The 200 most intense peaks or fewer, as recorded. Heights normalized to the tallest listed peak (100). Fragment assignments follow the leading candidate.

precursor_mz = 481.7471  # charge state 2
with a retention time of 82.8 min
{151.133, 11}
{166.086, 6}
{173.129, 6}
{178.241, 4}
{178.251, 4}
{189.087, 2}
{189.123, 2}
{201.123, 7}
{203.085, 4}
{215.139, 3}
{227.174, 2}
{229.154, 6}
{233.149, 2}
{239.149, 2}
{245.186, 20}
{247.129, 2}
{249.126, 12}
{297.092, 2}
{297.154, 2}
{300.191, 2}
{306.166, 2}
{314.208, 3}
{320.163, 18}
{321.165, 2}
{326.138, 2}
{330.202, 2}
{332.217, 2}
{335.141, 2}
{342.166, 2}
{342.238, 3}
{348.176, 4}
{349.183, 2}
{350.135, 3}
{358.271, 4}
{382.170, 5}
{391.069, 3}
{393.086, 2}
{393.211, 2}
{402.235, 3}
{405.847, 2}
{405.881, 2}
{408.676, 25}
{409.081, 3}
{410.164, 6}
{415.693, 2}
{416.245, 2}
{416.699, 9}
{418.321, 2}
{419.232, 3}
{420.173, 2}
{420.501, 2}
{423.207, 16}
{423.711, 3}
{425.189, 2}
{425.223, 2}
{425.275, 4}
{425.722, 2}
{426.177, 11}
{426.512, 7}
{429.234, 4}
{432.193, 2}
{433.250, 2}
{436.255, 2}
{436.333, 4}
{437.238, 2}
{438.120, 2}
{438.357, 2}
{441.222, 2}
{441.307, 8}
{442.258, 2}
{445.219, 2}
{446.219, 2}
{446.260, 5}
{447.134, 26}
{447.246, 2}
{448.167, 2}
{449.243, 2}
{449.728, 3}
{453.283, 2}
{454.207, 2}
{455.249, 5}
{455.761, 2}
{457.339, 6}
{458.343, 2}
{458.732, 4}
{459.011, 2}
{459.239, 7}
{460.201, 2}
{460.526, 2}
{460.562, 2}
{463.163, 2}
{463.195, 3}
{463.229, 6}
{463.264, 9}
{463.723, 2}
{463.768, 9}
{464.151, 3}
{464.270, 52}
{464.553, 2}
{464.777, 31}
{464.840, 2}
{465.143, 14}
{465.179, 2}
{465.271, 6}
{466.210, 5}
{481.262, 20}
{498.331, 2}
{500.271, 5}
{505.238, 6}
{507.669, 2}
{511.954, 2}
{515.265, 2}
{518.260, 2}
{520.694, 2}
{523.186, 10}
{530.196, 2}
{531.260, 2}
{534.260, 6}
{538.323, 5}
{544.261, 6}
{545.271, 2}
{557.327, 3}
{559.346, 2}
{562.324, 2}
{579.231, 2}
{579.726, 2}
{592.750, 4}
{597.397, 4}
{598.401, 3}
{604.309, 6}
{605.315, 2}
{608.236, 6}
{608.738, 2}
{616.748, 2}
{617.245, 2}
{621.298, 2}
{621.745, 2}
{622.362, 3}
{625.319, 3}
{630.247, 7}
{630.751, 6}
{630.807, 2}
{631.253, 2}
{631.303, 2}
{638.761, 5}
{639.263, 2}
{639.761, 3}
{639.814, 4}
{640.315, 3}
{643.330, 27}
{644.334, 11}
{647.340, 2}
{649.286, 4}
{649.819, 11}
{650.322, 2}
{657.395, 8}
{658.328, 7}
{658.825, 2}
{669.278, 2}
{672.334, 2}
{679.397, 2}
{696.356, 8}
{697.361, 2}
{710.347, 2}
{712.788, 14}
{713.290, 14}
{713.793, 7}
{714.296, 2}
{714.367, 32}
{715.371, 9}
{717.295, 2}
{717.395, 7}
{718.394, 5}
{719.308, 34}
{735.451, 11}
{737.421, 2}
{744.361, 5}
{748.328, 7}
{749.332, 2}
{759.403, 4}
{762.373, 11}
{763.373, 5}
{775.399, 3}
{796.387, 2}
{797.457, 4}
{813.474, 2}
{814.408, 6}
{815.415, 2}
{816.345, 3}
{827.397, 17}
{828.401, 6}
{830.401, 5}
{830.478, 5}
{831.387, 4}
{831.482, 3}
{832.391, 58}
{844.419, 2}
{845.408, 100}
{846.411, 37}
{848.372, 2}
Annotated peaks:
845.408  b8
846.411  b8 iso1
714.367  b7
643.330  b6
320.163  y3
827.397  b8-H2O
249.126  y2
644.334  b6 iso1
762.373  y7
715.371  b7 iso1
696.356  b7-H2O
201.123  b2
534.260  y5
173.129  a2
828.401  b8-H2O iso1
544.261  b5
744.361  y7-H2O
763.373  y7 iso1
429.234  b4
649.286  y6
314.208  b3
625.319  b6-H2O
419.232  y4
697.361  b7-H2O iso1
321.165  y3 iso1
Match: SILDDVAMV, confident
Mods: none
Formula: C41H71N9O15S
Monoisotopic mass: 961.4790 Da
Backbone bonds with an ion: 7 of 8
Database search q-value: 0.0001
From protein: RNA-binding protein 25 (RBM25, P49756)
Observed mass: 961.480 Da
Stretches of unproven order: S1-I2

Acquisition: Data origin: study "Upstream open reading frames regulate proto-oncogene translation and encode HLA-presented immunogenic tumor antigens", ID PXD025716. Taxonomy: Homo sapiens. Sample details: material: CD34-enriched hematopoietic progenitor cells from mobilized blood; clinical group: benign (no hematological malignancy); extract: HLA class I peptides (W6/32 immunoaffinity); method: nano-LC-MS/MS, Orbitrap Fusion Lumos, CID, positive. No digest: the peptides were measured without adding a protease. Precursors were fragmented using CID.